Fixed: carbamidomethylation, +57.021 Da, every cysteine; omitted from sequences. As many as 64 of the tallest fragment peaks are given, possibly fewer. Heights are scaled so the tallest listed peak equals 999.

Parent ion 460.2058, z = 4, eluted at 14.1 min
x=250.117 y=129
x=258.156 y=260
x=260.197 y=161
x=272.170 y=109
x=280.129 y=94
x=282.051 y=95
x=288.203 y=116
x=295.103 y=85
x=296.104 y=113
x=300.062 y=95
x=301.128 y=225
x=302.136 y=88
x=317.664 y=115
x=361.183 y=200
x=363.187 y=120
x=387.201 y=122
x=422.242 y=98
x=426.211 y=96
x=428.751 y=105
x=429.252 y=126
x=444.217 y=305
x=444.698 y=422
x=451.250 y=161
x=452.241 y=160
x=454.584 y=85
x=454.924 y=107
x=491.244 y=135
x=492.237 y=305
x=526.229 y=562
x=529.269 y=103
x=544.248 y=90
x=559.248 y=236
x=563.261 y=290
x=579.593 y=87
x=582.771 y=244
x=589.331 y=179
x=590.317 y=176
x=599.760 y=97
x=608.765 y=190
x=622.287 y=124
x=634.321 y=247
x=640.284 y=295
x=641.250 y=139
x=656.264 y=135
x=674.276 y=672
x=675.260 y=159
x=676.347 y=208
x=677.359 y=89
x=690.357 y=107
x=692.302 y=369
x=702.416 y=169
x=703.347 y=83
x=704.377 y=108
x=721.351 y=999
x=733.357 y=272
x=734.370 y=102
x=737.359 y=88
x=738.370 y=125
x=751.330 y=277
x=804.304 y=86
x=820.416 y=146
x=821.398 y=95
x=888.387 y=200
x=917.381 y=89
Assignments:
mz,ion
363.187,y3 +DTK
491.244,y4 +Q
622.287,y5 +M
751.330,y6 +E
888.387,y7 +H
444.698,y7++
526.229,y8++ +Y
582.771,y9++ +L
640.284,y10++ +D
579.593,y14+++
258.156,b2 +TR
387.201,b3 +E
444.217,b4 +G
559.248,b5 +N(deam)
280.129,b5++
674.276,b6 +D
544.248,b9++ +LYH
608.765,b10++ +E
426.211,b4-H2O
656.264,b6-H2O
599.760,b10-H2O++
301.128,int YH
Best candidate: TREGN(deam)DLYHEMQDTK (99%)
Formula: C75H116N22O30S; Mass error: -0.4 ppm; Protein: ATP synthase subunit beta (atpD, Q1CX36); Protein positions: 194-208; Organism: Myxococcus xanthus; Observed mass: 1836.794 Da

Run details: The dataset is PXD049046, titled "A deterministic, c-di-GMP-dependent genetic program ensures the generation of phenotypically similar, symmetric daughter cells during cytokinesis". The sample originates from Myxococcus xanthus. Sample details: material: cells; treatment: biotin 100 µM and cephalexin 35 µg/ml; time: 4 h; medium: 1% CTT liquid medium; extract: streptavidin enrichment of biotinylated proteins, on-bead tryptic digest. Peptides were generated by digestion with trypsin. MS2 spectra: HCD, acquired on Orbitrap Exploris 480.